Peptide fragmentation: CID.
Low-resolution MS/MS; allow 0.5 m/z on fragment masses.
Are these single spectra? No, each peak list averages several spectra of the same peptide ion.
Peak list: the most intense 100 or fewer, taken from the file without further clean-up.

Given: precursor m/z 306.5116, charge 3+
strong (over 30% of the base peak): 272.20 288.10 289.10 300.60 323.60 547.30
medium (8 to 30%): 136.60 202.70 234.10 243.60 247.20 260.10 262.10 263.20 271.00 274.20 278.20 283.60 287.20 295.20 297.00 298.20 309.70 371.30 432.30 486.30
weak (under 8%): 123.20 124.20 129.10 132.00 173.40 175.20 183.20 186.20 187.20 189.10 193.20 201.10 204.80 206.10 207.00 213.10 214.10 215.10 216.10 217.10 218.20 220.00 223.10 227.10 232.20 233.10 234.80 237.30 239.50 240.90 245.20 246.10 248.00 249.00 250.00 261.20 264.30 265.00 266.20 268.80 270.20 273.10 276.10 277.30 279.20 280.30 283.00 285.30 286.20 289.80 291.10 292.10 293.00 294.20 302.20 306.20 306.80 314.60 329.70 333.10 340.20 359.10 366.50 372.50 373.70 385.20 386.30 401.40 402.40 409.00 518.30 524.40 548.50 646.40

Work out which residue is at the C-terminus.
Residue: arginine (R).

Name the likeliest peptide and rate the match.
  KFGVDVPR (98%)

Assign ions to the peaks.
136.60 -> y2(2+), 175.20 -> y1, 243.60 -> y4(2+), 272.20 -> y2, 274.20 -> b5(2+), 276.10 -> b2, 300.60 -> precursor-H2O(3+), 323.60 -> b6(2+), 371.30 -> y3, 432.30 -> b4, 486.30 -> y4, 547.30 -> b5, 646.40 -> b6

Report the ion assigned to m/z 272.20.
The signal at m/z 272.20 is annotated y2: the last 2 residues (PR), charge 1+.

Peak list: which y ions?
y1, y2, y3 and y4.

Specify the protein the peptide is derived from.
Succinate--CoA ligase [ADP-forming] subunit beta, mitochondrial (SPCC1620.08, O94415), residues 36 to 43.

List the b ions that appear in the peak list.
b2, b4, b5 and b6.